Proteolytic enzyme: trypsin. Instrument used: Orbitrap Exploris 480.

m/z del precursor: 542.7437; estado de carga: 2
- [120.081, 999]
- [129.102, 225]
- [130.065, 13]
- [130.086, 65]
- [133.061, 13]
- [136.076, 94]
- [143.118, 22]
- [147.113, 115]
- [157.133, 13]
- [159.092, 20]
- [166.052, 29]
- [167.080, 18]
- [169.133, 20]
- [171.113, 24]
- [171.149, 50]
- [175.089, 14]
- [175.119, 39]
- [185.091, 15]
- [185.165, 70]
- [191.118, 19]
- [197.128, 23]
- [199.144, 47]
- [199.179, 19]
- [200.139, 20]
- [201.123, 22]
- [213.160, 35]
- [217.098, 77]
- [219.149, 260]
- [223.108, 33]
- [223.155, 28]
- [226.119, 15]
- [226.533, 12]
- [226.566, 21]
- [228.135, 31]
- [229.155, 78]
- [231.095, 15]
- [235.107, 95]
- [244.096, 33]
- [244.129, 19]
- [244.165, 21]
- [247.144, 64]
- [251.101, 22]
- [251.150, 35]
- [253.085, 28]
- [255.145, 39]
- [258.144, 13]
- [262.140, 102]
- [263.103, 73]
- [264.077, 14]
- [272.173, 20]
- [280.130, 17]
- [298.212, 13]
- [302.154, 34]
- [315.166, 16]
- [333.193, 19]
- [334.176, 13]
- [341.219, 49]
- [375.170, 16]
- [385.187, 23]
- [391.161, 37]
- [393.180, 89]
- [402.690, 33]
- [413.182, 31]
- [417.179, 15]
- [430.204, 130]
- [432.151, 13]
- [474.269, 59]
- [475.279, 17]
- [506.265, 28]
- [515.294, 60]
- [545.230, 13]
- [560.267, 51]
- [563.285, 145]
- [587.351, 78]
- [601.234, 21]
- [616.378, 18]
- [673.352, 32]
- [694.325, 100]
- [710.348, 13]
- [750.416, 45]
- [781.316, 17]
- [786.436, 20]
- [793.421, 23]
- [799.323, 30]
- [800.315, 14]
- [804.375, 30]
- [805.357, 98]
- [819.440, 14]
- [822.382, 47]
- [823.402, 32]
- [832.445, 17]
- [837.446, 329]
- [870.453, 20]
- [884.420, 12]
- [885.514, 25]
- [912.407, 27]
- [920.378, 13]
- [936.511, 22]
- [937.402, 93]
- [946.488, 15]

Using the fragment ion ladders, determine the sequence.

The uncharged mass of the precursor at m/z 542.7437 (2+) is 1083.473 Da.

For the y series, read from the C-terminus and start from water plus a proton (19.018):
y1 147.113: +128.095 = K
y2 262.140: +115.027 = D
y3 393.180: +131.040 = M
y4 506.265: +113.085 = L/I
y5 563.285: +57.020 = G
y6 694.325: +131.040 = M
y7 822.382: +128.057 = Q
Last y ion to whole peptide (MH+): 262.10 = possibly D + F, or M + M (order not shown)

From the N-terminus, the b series, with one proton (1.007) as its origin:
b2 263.103: +262.096 = possibly D + F, or M + M (order not shown)
b3 391.161: +128.058 = Q

Combined: <gap 262.096>QMGLMDK. These steps give only the mass of each gap. L = Leu or Ile.

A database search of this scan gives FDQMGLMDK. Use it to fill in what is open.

- FD: calculated 262.095, observed 262.096
Whole peptide: calculated 1083.473 Da, measured 1083.473.

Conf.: 0.99
Peak assignments: 120.081 = immonium F; 129.102 = y1-H2O; 130.086 = y1-NH3; 143.118 = internal GL-CO; 147.113 = y1; 171.113 = internal GL; 235.107 = a2; 244.129 = y2-H2O; 262.140 = y2; 263.103 = b2; 302.154 = internal MGL; 375.170 = y3-H2O; 391.161 = b3; 393.180 = y3; 402.690 = y7-H2O^2; 417.179 = internal GLMD; 506.265 = y4; 563.285 = y5; 694.325 = y6; 804.375 = y7-H2O; 805.357 = y7-NH3; 822.382 = y7
Probably co-isolated: FVSYLTTPR (2+, m/z 542.30): 175.119 = y1; 247.144 = b2; 272.173 = y2; 334.176 = b3; 474.269 = y4; 587.351 = y5; 750.416 = y6; 837.446 = y7; 936.511 = y8